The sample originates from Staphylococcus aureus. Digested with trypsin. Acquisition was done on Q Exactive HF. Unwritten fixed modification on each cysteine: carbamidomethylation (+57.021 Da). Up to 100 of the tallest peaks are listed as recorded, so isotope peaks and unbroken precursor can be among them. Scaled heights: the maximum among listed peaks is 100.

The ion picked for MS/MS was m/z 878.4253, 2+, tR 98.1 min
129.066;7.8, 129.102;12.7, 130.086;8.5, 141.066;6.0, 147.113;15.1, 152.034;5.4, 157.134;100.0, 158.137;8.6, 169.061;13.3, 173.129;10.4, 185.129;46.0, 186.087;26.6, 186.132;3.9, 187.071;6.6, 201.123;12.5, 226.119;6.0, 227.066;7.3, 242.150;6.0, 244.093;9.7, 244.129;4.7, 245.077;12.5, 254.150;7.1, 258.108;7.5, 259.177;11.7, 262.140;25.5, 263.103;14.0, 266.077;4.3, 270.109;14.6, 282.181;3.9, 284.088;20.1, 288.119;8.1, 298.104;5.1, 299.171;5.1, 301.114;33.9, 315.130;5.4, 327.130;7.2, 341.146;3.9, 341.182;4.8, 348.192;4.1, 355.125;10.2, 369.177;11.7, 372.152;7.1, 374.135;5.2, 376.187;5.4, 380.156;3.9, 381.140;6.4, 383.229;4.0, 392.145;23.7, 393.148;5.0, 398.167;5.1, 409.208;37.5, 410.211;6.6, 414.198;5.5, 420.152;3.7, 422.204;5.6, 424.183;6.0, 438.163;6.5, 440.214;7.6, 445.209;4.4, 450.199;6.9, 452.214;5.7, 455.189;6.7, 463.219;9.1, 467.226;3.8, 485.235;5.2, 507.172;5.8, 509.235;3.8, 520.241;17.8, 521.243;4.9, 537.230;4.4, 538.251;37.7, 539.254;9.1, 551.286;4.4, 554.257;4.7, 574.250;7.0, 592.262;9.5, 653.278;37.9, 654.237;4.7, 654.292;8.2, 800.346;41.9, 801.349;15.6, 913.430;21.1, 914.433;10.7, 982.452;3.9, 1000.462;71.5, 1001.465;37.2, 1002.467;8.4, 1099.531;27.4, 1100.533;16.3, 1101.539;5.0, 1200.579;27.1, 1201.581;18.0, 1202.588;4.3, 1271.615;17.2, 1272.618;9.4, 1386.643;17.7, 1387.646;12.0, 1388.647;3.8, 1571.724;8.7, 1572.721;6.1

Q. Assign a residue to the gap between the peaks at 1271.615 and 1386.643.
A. The two peaks differ by 115.028; this matches aspartate (D), residue mass 115.027.

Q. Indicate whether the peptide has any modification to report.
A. No reportable modification.

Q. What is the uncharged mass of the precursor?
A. That works out to 1754.836 Da: (m/z − 1.00728) × 2.

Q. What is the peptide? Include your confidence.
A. AIGQDATVSLFDEFDK
Certainty: confident

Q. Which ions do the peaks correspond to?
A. y1-H2O at 129.102, y1-NH3 at 130.086, y1 at 147.113, a2 at 157.134, a2 13C at 158.137, internal-TV-CO at 173.129, b2 at 185.129, internal-GQ at 186.087, b2 13C at 186.132, internal-DA at 187.071, internal-TV at 201.123, internal-DE-H2O at 227.066, b3 at 242.150, internal-QD at 244.093, y2-H2O at 244.129, internal-DE at 245.077, y2 at 262.140, internal-FD at 263.103, internal-DAT-H2O at 270.109, internal-DAT at 288.119, internal-IGQ at 299.171, internal-GQD at 301.114, internal-QDA at 315.130, internal-SLF at 348.192, internal-GQDA at 372.152, internal-FDE-H2O at 374.135, internal-LFD at 376.187, internal-FDE at 392.145, internal-FDE 13C at 393.148, y3 at 409.208, y3 13C at 410.211, internal-IGQD at 414.198, internal-SLFD at 463.219, b5-H2O at 467.226, b5 at 485.235, internal-DEFD at 507.172, y4-H2O at 520.241, y4-H2O 13C at 521.243, y4 at 538.251, y4 13C at 539.254, y5 at 653.278, y6 at 800.346, y6 13C at 801.349, y7 at 913.430, y7 13C at 914.433, y8-H2O at 982.452, y8 at 1000.462, y8 13C at 1001.465, y8 13C2 at 1002.467, y9 at 1099.531, y9 13C at 1100.533, y9 13C2 at 1101.539, y10 at 1200.579, y10 13C at 1201.581, y10 13C2 at 1202.588, y11 at 1271.615, y11 13C at 1272.618, y12 at 1386.643, y12 13C at 1387.646, y12 13C2 at 1388.647, y14 at 1571.724, y14 13C at 1572.721

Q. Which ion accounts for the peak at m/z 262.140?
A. Peak m/z 262.140 -> y2: the last 2 residues (DK), charge 1+.

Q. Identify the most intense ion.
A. m/z 157.134 is labelled a2, which refers to the first 2 residues (AI), charge 1+, minus CO.